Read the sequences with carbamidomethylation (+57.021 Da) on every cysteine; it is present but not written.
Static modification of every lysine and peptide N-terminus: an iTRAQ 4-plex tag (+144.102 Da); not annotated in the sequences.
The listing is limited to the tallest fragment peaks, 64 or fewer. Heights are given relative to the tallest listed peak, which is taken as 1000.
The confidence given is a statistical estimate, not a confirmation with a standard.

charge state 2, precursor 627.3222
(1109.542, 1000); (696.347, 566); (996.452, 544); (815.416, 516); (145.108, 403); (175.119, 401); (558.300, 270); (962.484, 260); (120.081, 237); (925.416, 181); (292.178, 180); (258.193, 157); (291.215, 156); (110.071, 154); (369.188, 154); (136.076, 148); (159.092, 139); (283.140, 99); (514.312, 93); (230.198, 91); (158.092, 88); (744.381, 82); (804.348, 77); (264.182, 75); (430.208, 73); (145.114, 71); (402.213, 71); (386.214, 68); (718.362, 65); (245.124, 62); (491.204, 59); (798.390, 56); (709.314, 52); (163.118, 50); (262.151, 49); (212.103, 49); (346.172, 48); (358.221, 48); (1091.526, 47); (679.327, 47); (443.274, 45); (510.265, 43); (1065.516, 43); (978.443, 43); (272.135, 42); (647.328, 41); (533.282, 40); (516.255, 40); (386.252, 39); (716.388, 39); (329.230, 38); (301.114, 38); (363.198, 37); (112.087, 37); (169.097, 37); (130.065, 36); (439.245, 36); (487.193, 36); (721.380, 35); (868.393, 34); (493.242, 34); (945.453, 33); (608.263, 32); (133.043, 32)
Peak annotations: y1+ (175.119) | y2+ (262.151) | y3+ (363.198) | y4+ (510.265) | y5+ (696.347) | y7+ (868.393) | y8+ (925.416) | y9+ (996.452) | b1+ (258.193) | b2+ (329.230) | b3+ (386.252) | b4+ (443.274) | b5+ (558.300) | b6+ (744.381) | y1-NH3+ (158.092) | y2-NH3+ (245.124) | y3-NH3+ (346.172) | y4-NH3+ (493.242) | y9-H2O+ (978.443) | a1+ (230.198) | a6+ (716.388) | int AGGD (301.114) | imm(R-NH3) (112.087) | imm(F) (120.081) | imm(W) (159.092) | intact tag (145.108)
What it could be: {"LAGGDWFTSR": 0.99}
Molecular formula: C54[13C]3H84N15[15N]O16; Error: -1.9 ppm; Share of listed intensity explained: 47%; Bonds covered: 9 of 9; Protein: Serine/threonine-protein phosphatase 2A 65 kDa regulatory subunit A alpha isoform (Ppp2r1a, Q76MZ3); Protein's organism: Mus musculus; Neutral mass: 1252.630 Da; Order not fixed by the main ion series: none

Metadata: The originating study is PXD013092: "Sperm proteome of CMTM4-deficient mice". Sample: Mus musculus. Protease: trypsin. For these measurements the instrument was Q Exactive.